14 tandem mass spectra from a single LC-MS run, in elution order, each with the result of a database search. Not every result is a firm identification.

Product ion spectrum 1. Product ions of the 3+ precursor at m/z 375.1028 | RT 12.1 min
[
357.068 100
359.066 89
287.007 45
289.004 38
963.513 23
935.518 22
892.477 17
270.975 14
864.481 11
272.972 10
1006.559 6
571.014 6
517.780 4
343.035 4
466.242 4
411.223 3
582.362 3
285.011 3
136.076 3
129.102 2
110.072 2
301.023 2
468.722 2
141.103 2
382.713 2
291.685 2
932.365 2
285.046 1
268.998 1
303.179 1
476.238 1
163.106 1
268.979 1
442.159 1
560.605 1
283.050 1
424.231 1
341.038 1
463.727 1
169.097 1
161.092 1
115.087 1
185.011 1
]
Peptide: unknown

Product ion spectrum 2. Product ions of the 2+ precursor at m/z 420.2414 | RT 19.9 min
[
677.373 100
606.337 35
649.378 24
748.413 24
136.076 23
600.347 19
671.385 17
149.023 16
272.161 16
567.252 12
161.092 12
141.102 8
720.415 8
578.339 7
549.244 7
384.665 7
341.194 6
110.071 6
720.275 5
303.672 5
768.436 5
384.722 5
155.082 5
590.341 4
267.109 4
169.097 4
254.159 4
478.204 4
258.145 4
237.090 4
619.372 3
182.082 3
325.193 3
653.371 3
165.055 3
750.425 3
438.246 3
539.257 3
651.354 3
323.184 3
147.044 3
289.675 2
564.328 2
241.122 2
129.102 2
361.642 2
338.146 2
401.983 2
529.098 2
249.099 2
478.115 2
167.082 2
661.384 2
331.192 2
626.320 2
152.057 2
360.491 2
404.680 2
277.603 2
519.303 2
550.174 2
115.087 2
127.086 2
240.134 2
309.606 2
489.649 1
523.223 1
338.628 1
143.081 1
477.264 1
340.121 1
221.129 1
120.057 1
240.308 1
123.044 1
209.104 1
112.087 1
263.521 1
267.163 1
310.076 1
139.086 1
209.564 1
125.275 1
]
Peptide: APAPRASVA (fairly high)
Intensity explained: 15%
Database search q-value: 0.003
Protein: GDNF-inducible zinc finger protein 1 (GZF1, Q9H116)
Position in protein: 160-168
Fragment ions:
* 112.09 = immonium R-NH3
* 141.10 = a2
* 169.10 = b2
* 240.13 = b3
* 258.15 = y3-H2O
* 384.72 = y8++
* 564.33 = b6
* 600.35 = y6
* 651.35 = b7
* 653.37 = y7-H2O
* 671.39 = y7
* 750.43 = b8
* 768.44 = y8
Likely co-fragmented peptide: SPRPPAAAA (2+), giving y2 161.09, b3 341.19, b4 438.25, b6 606.34, b7 677.37, b8 748.41

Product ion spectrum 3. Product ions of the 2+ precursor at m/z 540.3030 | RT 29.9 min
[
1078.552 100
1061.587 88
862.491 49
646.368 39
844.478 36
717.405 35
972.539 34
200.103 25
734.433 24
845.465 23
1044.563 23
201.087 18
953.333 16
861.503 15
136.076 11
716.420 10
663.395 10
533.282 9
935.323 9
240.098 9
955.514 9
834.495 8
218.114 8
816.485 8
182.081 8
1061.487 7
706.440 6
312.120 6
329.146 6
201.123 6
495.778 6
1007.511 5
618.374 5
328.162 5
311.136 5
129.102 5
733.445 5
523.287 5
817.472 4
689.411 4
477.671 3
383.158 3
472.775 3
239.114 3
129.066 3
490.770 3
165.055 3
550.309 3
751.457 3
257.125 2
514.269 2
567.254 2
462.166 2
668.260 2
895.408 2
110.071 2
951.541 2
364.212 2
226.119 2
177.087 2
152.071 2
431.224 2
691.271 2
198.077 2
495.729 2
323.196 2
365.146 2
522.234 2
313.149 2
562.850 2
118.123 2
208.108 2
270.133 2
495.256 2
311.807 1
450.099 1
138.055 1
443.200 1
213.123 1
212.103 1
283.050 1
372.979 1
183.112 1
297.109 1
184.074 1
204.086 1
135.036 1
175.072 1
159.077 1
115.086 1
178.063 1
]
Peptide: QPRPALAQQA (high)
Intensity explained: 46%
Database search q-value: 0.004
Protein: Germ cell-less protein-like 1 (GMCL1, Q96IK5)
Position in protein: 11-20
Fragment ions:
* 200.10 = y2-H2O
* 201.09 = y2-NH3
* 208.11 = b2-H2O
* 218.11 = y2
* 226.12 = b2
* 323.20 = b6-H2O++
* 328.16 = y3-H2O
* 329.15 = y3-NH3
* 364.21 = b3-H2O
* 495.78 = b9++
* 533.28 = b5-NH3
* 550.31 = b5
* 646.37 = b6-NH3
* 663.40 = b6
* 706.44 = a7
* 716.42 = b7-H2O
* 717.41 = b7-NH3
* 734.43 = b7
* 834.50 = a8
* 844.48 = b8-H2O
* 845.47 = b8-NH3
* 862.49 = b8
* 951.54 = y9
* 972.54 = b9-H2O

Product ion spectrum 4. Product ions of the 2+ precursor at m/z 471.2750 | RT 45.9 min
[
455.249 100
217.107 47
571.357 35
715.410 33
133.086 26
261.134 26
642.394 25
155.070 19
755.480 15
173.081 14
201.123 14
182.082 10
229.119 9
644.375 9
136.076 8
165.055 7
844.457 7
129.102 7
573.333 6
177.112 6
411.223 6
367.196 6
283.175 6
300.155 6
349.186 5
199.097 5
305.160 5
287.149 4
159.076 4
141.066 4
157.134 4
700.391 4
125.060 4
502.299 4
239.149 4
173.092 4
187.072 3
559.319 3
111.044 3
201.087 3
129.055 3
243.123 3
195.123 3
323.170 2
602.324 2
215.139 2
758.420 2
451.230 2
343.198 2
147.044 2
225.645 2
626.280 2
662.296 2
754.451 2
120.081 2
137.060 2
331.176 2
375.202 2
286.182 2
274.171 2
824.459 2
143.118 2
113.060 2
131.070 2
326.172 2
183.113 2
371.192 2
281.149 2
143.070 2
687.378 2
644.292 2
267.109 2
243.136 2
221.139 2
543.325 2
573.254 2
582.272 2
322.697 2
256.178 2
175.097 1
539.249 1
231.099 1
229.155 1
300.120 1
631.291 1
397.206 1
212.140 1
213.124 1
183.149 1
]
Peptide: GEIAPRTVV (low)
Fragment ions:
* 159.08 = a2
* 187.07 = b2
* 286.18 = y5++
* 300.16 = b3
* 343.20 = a4
* 371.19 = b4
* 571.36 = y5
* 642.39 = y6
* 755.48 = y7
* 824.46 = b8

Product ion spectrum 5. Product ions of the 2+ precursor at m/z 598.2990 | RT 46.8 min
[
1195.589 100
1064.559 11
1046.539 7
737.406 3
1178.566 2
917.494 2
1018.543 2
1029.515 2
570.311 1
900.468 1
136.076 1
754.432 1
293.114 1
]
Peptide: RRQEAIYEM (fairly high)
Intensity explained: 89%
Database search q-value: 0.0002
Protein: Neuroepithelial cell-transforming gene 1 protein (NET1, Q7Z628)
Position in protein: 174-182
Fragment ions:
* 136.08 = immonium Y
* 570.31 = b4
* 737.41 = b6-NH3
* 754.43 = b6
* 900.47 = b7-NH3
* 917.49 = b7
* 1018.54 = a8
* 1029.52 = b8-NH3
* 1046.54 = b8
* 1195.59 = parent

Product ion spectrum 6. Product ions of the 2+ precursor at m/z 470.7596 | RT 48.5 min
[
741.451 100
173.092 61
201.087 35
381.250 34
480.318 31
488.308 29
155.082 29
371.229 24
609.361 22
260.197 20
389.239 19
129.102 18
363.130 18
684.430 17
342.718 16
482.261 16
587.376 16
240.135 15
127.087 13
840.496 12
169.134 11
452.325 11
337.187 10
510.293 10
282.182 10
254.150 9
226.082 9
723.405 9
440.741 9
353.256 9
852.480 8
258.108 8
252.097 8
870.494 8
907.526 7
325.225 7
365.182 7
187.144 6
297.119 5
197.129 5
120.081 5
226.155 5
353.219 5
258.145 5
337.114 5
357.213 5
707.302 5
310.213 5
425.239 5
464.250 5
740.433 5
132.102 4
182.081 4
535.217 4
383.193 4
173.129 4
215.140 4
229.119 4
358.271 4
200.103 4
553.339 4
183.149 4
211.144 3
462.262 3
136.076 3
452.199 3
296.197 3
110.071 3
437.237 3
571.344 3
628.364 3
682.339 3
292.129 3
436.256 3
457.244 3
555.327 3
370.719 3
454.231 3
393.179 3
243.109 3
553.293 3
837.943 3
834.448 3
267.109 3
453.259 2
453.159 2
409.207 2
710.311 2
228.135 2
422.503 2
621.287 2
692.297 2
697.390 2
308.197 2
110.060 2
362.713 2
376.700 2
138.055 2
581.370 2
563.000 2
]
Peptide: unidentified
Several fragments fit a peptide of similar m/z: AEGPVVEKI (2+), giving y1 132.10, b2 201.09, b3 258.11, y2 260.20, y3 389.24, b5 454.23, y4 488.31, y5 587.38, b7 682.34, y6 684.43, y7 741.45, y8 870.49

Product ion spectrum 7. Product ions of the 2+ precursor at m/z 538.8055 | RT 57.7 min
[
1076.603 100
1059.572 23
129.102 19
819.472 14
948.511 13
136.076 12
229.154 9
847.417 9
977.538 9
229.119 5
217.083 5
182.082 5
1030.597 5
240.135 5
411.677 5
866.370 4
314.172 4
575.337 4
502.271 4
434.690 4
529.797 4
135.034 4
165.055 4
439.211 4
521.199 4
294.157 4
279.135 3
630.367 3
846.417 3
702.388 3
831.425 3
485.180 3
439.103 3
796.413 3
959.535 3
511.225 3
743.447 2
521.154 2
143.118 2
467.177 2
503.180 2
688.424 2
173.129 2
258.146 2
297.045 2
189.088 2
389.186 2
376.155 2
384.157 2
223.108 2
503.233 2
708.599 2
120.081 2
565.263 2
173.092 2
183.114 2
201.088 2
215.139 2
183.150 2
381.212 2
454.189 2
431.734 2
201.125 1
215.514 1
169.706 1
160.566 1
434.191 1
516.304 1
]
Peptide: KEMLKLSEV (high)
Intensity explained: 44%
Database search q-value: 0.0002
Protein: Nucleoprotein TPR (TPR, P12270)
Position in protein: 788-796
Fragment ions:
* 229.12 = y2-H2O
* 240.14 = b2-H2O
* 258.15 = b2
* 389.19 = b3
* 502.27 = b4
* 529.80 = parent-H2O++
* 575.34 = y5
* 630.37 = b5
* 688.42 = y6
* 743.45 = b6
* 819.47 = y7
* 948.51 = y8
* 959.54 = b8
* 1076.60 = parent

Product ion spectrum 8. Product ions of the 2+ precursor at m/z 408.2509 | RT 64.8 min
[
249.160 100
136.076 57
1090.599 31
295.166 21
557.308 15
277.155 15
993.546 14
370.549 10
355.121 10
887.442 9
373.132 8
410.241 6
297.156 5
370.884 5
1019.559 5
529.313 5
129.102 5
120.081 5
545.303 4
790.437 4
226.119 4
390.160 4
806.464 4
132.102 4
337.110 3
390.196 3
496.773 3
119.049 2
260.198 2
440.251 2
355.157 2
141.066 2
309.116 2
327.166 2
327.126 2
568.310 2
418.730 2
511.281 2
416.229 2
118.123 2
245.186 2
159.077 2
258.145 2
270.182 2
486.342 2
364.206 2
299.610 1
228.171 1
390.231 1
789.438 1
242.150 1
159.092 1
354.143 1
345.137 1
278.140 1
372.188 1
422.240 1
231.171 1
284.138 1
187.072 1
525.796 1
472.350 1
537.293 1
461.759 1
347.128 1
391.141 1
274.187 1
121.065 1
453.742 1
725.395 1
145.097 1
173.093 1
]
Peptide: no confident match

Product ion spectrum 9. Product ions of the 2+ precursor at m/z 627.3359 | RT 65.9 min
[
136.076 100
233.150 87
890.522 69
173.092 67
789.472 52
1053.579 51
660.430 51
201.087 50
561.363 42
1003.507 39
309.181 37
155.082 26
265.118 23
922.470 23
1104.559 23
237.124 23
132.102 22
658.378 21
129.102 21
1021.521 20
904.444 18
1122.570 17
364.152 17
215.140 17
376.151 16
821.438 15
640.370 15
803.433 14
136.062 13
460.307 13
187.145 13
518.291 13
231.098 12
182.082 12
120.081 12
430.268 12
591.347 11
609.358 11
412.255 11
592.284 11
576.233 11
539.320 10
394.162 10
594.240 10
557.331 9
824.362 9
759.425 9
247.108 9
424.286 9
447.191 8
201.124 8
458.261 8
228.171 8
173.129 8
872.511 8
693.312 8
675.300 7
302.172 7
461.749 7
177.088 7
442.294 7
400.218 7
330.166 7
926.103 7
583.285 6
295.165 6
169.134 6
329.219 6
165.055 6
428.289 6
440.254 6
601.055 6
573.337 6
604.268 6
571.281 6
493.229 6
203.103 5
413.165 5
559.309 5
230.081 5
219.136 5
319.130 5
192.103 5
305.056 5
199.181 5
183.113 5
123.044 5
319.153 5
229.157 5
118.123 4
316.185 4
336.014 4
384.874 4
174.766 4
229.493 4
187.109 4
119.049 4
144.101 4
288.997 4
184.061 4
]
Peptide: AEYTEVKTVTI (high)
Intensity explained: 66%
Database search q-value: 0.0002
Protein: Retinaldehyde dehydrogenase 3 (ALDH1A3, P47895)
Position in protein: 495-505
Fragment ions:
* 132.10 = y1
* 136.08 = immonium Y
* 173.09 = a2
* 173.13 = TV-CO internal
* 183.11 = TV-H2O internal
* 201.09 = b2
* 201.12 = TV internal
* 203.10 = TE-CO internal
* 215.14 = y2-H2O
* 228.17 = VK internal
* 231.10 = TE internal
* 233.15 = y2
* 237.12 = YT-CO internal
* 247.11 = YT-H2O internal
* 265.12 = YT internal
* 302.17 = TVT internal
* 329.22 = VKT internal
* 330.17 = TEV internal
* 364.15 = b3
* 376.15 = EYT-H2O internal
* 394.16 = EYT internal
* 428.29 = VKTV internal
* 430.27 = KTVT internal
* 447.19 = b4-H2O
* 458.26 = TEVK internal
* 493.23 = YTEV internal
* 518.29 = y9-H2O++
* 561.36 = y5
* 576.23 = b5-H2O
* 594.24 = b5
* 660.43 = y6
* 675.30 = b6-H2O
* 693.31 = b6
* 789.47 = y7
* 872.51 = y8-H2O
* 890.52 = y8
* 904.44 = b8-H2O
* 1003.51 = b9-H2O
* 1021.52 = b9
* 1053.58 = y9
* 1104.56 = b10-H2O
* 1122.57 = b10

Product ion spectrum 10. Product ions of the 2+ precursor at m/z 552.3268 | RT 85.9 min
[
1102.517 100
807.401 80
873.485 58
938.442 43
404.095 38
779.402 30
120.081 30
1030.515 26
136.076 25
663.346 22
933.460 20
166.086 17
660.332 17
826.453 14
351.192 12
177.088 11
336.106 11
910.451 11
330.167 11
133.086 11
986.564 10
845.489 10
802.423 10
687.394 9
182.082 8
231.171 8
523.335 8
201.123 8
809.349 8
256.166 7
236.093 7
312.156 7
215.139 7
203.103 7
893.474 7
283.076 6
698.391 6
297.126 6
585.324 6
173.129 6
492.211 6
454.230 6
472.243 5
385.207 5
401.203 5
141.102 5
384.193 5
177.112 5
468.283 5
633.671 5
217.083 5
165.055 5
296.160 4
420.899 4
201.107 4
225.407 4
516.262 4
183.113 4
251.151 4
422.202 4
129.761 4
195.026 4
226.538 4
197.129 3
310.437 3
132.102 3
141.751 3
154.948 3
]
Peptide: unknown

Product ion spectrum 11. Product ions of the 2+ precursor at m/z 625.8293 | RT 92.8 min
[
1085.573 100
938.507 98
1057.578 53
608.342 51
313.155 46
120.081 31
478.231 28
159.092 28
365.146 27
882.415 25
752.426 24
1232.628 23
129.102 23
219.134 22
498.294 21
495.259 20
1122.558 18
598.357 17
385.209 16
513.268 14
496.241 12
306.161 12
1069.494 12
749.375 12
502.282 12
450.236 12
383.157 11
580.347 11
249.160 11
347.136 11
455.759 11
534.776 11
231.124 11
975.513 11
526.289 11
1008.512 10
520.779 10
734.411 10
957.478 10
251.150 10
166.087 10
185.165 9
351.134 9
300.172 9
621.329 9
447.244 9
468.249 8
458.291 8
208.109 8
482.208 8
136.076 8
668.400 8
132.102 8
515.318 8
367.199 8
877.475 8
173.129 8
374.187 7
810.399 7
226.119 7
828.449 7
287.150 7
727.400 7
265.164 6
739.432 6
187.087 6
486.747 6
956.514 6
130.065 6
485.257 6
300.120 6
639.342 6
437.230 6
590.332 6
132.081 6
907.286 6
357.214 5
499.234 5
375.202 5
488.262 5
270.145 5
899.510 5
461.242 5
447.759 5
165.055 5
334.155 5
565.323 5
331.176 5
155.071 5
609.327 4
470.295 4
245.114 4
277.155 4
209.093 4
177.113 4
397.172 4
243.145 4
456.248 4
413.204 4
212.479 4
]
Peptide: KNMKHLWFF (high)
Intensity explained: 42%
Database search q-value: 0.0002
Protein: Immunoglobulin heavy variable 4-34 (IGHV4-34, P06331)
Position in protein: 6-14
Fragment ions:
* 120.08 = immonium F
* 159.09 = immonium W
* 166.09 = y1
* 226.12 = b2-NH3
* 243.15 = b2
* 313.16 = y2
* 374.19 = b3
* 437.23 = HLW internal
* 447.24 = LWF internal
* 461.24 = b7-NH3++
* 485.26 = b4-NH3
* 499.23 = y3
* 502.28 = b4
* 534.78 = b8-NH3++
* 565.32 = KHLW internal
* 621.33 = b5-H2O
* 639.34 = b5
* 734.41 = b6-H2O
* 749.38 = y5
* 752.43 = b6
* 877.48 = y6
* 938.51 = b7
* 1008.51 = y7
* 1057.58 = a8
* 1085.57 = b8
* 1122.56 = y8

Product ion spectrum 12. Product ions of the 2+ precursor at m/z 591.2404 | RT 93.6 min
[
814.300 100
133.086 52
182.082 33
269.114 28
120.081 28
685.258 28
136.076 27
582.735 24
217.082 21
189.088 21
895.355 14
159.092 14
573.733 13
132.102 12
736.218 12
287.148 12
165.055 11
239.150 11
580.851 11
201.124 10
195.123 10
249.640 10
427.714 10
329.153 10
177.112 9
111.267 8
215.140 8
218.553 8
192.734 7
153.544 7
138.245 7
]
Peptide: none found

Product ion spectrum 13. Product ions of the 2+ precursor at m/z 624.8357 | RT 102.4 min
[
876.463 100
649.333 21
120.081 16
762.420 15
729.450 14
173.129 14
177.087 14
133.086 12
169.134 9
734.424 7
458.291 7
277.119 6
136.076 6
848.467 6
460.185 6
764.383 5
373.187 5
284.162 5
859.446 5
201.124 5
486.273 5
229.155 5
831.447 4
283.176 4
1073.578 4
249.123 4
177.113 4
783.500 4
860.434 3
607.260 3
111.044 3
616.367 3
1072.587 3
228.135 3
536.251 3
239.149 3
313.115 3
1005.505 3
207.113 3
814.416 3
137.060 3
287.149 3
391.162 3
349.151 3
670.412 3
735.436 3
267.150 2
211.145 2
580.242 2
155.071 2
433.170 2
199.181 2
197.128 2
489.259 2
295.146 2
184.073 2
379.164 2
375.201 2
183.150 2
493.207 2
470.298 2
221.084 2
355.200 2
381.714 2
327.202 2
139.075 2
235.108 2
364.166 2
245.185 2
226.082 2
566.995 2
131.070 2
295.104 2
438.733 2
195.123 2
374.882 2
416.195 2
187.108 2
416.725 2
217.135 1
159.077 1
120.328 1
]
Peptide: LPFQYINPVSA (fairly high)
Intensity explained: 54%
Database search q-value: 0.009
Protein: Zinc finger protein basonuclin-2 (BNC2, Q6ZN30)
Position in protein: 323-333
Fragment ions:
* 120.08 = immonium F
* 136.08 = immonium Y
* 159.08 = y2-H2O
* 169.13 = PV-CO internal
* 177.09 = y2
* 183.15 = a2
* 187.11 = VS internal
* 197.13 = PV internal
* 211.15 = b2
* 228.14 = IN internal
* 284.16 = PVS internal
* 355.20 = y4-H2O
* 373.19 = PFQ internal
* 486.27 = b4
* 536.25 = PFQY internal
* 649.33 = b5
* 734.42 = a6
* 762.42 = b6
* 848.47 = a7
* 859.45 = b7-NH3
* 876.46 = b7
* 1072.59 = b9

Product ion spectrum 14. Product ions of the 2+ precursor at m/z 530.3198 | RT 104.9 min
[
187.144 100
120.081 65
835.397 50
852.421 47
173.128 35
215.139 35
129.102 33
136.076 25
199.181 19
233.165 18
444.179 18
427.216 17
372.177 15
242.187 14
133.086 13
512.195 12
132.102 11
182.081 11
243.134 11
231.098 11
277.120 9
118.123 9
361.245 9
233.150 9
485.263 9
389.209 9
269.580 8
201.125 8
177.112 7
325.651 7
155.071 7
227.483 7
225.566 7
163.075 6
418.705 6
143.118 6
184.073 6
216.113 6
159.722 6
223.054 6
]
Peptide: unidentified

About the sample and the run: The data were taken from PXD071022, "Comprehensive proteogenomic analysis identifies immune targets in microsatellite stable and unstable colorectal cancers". The sample was taken from Homo sapiens. Sample conditions: material: primary tumor tissue (large intestine); clinical group: mucinous adenocarcinoma; extract: HLA class I peptides (W6/32 immunoprecipitation). Protease digestion: not performed. Instrument = Orbitrap Ascend.